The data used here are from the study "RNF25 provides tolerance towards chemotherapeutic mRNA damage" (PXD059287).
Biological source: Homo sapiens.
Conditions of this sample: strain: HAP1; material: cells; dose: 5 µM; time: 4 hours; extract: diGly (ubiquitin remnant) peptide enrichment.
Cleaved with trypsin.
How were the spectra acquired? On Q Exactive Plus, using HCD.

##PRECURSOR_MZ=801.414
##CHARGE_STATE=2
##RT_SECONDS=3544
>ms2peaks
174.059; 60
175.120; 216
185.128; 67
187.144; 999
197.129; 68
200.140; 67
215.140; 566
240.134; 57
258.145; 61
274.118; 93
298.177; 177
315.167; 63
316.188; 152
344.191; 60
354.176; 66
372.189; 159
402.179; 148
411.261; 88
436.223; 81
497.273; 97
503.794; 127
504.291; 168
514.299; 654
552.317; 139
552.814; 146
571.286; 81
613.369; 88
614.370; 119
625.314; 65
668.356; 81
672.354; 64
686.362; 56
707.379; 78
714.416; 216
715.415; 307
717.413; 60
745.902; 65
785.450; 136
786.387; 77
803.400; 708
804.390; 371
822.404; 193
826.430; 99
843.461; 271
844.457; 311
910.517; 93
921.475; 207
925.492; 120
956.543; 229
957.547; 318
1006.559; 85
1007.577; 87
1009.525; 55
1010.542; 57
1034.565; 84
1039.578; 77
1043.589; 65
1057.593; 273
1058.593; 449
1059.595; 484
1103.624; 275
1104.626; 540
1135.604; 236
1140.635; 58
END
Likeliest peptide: (+42.01)-MEK(+114.04)TLETVPLER (confidence 0.99)
Modifications: acetylation on the N-terminus and a diglycine remnant of ubiquitin on K3
Elemental formula: C68H116N18O24S
Calculated mass: 1600.8131 Da
Matched intensity: 19%
Bonds covered: 8 of 11
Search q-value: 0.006
Organism: Homo sapiens
Precursor neutral mass: 1600.813 Da
Order not fixed by the main ion series: E2-K3, P9-E11
Peak labels: 175.120 y_1; 514.299 y_4; 613.369 y_5; 714.416 y_6; 843.461 y_7; 956.543 y_8; 1057.593 y_9; 174.059 b_1; 497.273 y_4-NH3; 826.430 y_7-NH3; 1039.578 y_9-H2O